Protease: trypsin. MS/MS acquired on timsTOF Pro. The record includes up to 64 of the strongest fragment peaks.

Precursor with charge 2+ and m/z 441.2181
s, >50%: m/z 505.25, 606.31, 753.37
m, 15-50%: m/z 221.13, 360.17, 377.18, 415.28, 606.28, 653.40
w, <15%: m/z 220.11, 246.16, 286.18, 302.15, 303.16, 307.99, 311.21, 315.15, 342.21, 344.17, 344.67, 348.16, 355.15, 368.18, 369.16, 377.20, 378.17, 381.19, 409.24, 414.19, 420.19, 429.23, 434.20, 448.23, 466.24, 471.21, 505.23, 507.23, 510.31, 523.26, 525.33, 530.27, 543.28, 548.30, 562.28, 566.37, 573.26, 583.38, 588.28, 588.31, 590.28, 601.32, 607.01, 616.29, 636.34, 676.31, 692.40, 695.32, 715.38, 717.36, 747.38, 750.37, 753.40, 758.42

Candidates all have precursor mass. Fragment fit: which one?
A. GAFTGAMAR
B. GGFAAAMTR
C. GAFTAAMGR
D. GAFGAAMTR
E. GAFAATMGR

Select A (GAFTGAMAR). Matched b and y ions by option: 7 for A, 0 for B, 4 for C, 2 for D and 2 for E.

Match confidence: 0.99
Annotation: y2 246.16, y4 448.23, y5 505.25, y6 606.31, y7 753.37, b4 377.18, b5 434.20, y3-NH3 360.17